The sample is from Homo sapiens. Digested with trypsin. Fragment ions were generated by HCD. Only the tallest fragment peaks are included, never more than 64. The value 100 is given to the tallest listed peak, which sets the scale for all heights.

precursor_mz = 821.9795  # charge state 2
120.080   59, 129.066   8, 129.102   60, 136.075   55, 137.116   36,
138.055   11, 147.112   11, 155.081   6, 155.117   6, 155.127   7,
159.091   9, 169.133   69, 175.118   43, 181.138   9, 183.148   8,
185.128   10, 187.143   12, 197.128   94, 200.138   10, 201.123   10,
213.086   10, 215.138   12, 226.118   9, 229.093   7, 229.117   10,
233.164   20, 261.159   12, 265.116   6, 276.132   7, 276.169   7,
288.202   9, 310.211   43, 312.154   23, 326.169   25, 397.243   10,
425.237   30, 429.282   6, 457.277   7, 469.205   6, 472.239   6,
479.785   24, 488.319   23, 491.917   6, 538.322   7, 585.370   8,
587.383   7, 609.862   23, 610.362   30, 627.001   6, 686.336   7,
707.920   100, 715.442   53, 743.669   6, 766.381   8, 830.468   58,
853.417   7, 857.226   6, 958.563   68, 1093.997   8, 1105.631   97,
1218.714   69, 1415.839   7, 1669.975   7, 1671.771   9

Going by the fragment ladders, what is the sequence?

The precursor has m/z 821.9795 and charge 2+, which gives a neutral mass of 1641.944 Da.

y series read C-terminus first; origin at water plus a proton (19.018):
y1 175.118: +156.100 = R
y2 288.202: +113.084 = L/I
y4 488.319: +200.117 = perhaps L/I + S, or T + V (order unknown)
y5 587.383: +99.064 = V
y6 715.442: +128.059 = Q
y7 830.468: +115.026 = D
y8 958.563: +128.095 = K
y9 1105.631: +147.068 = F
y10 1218.714: +113.083 = L/I
From the final y ion to the whole peptide (MH+): 424.24 = an open gap

Here is the b series, read from the N-terminus and starting from a proton (1.007):
b2 229.117: +228.110 = perhaps D + L/I, or E + V, or M + P (order unknown)
b3 326.169: +97.052 = P
b4 425.237: +99.068 = V
b5 538.322: +113.085 = L/I

Result: {228.110}PVLFKDQV{200.117}LR, incomplete where a mass is shown. Read L as L or I.

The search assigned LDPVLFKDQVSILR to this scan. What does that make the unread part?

LD accounts for the 228.110 gap (calc. 228.111).
SI accounts for the 200.117 gap (calc. 200.116).
Calculated mass 1641.945 Da; observed 1641.944 Da.

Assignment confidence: confident
Peak assignments: 175.12: y_1 +R; 288.20: y_2 +L; 488.32: y_4 +SI; 587.38: y_5 +V; 715.44: y_6 +Q; 830.47: y_7 +D; 958.56: y_8 +K; 479.79: y_8^2; 1105.63: y_9 +F; 1218.71: y_10 +L; 609.86: y_10^2; 707.92: y_12^2 +PV; 229.12: b_2 +LD; 326.17: b_3 +P; 425.24: b_4 +V; 538.32: b_5 +L; 201.12: a_2; 397.24: a_4; 169.13: internal PV-CO; 197.13: internal PV; 213.09: internal DP; 233.16: internal LF-CO; 261.16: internal LF; 276.17: internal FK; 310.21: internal PVL; 312.15: internal DPV; 457.28: internal PVLF; 585.37: internal PVLFK; 120.08: immonium F; 610.36: y_10^2 isotope